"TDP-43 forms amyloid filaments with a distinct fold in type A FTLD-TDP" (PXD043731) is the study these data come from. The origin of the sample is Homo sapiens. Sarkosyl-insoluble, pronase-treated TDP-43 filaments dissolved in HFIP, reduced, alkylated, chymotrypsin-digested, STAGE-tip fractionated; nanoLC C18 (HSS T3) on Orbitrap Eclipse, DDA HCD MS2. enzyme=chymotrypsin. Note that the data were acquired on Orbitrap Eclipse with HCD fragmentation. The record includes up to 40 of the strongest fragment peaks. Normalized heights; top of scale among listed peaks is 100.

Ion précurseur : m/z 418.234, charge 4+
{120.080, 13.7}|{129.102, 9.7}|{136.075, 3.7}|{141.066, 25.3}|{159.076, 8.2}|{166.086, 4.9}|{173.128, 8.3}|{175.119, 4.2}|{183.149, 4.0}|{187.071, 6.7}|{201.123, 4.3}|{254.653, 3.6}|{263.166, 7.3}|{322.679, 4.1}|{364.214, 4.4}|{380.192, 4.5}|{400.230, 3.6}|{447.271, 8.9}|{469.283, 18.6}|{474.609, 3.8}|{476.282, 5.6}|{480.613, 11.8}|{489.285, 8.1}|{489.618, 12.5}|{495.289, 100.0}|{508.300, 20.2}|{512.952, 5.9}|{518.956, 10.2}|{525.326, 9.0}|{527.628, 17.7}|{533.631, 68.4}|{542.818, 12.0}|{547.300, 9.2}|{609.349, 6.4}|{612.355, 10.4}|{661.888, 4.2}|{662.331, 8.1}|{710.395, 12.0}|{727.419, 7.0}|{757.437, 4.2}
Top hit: ADGSVRFPITTPRPR
Confidence: 0.99
PTMs: none; Calculated mass: 1668.9060 Da; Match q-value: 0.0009; Protein's organism: Homo sapiens
Annotated peaks:
120.080  immonium F
159.076  a(2)
175.119  y(1)
187.071  b(2)
254.653  y(4)-NH3++
263.166  y(4)++
364.214  y(6)++
400.230  internal GSVR
447.271  y(11)+++
469.283  y(8)++
476.282  y(12)+++
495.289  y(13)+++
508.300  y(4)-NH3
525.326  y(4)
533.631  y(14)+++
542.818  y(9)++
609.349  y(5)-NH3
612.355  y(10)-NH3++
661.888  y(11)-NH3++
710.395  y(6)-NH3
727.419  y(6)